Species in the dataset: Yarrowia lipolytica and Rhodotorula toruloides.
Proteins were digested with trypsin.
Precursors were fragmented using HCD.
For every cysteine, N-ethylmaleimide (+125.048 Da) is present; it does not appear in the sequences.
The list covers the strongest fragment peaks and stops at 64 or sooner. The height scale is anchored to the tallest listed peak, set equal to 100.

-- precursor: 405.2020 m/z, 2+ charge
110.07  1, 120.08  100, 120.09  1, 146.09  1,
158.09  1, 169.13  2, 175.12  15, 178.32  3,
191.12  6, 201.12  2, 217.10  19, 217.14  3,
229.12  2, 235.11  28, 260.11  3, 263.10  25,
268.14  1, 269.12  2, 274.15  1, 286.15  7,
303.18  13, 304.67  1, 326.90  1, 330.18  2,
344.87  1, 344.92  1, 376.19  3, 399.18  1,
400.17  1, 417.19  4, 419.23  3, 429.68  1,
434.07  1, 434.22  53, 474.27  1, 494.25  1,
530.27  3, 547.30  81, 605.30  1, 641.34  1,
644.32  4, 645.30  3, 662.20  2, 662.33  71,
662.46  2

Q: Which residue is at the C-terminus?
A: The residue is arginine (R).

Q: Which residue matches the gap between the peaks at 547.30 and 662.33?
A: Gap 115.03: aspartate (D), residue mass 115.03.

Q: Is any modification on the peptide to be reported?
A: No, none.

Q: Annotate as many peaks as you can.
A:
175.12 → y1 +R
303.18 → y3 +GA
434.22 → y4 +M
547.30 → y5 +I
274.15 → y5 2+
662.33 → y6 +D
263.10 → b2 +FD
376.19 → b3 +I
158.09 → y1-NH3
286.15 → y3-NH3
417.19 → y4-NH3
530.27 → y5-NH3
644.32 → y6-H2O
645.30 → y6-NH3
235.11 → a2
201.12 → int. DI-CO
229.12 → int. DI
260.11 → int. MGA
120.08 → imm. F

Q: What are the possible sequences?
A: FDIMGAR
Match confidence: 0.99